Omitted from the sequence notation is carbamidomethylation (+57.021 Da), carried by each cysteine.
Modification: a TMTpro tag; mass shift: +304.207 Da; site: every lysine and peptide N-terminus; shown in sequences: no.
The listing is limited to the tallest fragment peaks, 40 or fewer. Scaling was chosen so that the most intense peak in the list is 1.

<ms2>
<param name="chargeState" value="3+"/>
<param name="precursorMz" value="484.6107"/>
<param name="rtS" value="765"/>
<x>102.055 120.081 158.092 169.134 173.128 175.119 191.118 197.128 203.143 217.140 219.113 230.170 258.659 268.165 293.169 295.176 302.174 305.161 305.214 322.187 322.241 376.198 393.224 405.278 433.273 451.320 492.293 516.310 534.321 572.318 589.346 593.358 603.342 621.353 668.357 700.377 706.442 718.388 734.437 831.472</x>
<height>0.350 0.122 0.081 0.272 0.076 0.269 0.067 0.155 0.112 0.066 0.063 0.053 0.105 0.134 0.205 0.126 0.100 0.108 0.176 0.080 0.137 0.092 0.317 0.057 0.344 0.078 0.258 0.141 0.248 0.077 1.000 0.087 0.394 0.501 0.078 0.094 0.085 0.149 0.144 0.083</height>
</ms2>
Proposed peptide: QTSLEPVAFR (firm, 99%)
Modified residues: only the fixed ones; Calculated mass: 1450.8105 Da; Error: -0.1 ppm; Share of listed intensity explained: 86%; Backbone bonds with an ion: 9 of 9; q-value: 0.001; Neutral mass: 1450.810 Da; Residues the ladder does not order: none
Labelled peaks: 175.119 y1, 322.187 y2, 393.224 y3, 492.293 y4, 589.346 y5, 295.176 y5²⁺, 718.388 y6, 831.472 y7, 433.273 b1, 534.321 b2, 621.353 b3, 734.437 b4, 158.092 y1-NH3, 305.161 y2-NH3, 376.198 y3-NH3, 572.318 y5-NH3, 700.377 y6-H2O, 516.310 b2-H2O, 603.342 b3-H2O, 405.278 a1, 593.358 a3, 706.442 a4, 169.134 internal PV-CO, 191.118 internal AF-CO, 197.128 internal PV, 219.113 internal AF, 268.165 internal PVA, 102.055 E immonium, 120.081 F immonium, 305.214 cleaved tag

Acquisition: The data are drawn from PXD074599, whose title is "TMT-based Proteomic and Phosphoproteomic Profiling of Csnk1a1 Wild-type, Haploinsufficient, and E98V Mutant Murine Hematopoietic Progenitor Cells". The sample was obtained from Mus musculus. SDS lysis, PAC/SP3 Lys-C/trypsin digestion, TMTpro 16-plex labelling and pooling, Ti-IMAC phosphoenrichment, high-pH fractionation (46 proteome or 12 phospho fractions), Evosep One 60 SPD, Orbitrap Exploris 480 positive Top10 DDA with HCD. Enzymatic digestion was performed using trypsin. MS instrument: Orbitrap Exploris 480 | fragmentation: HCD.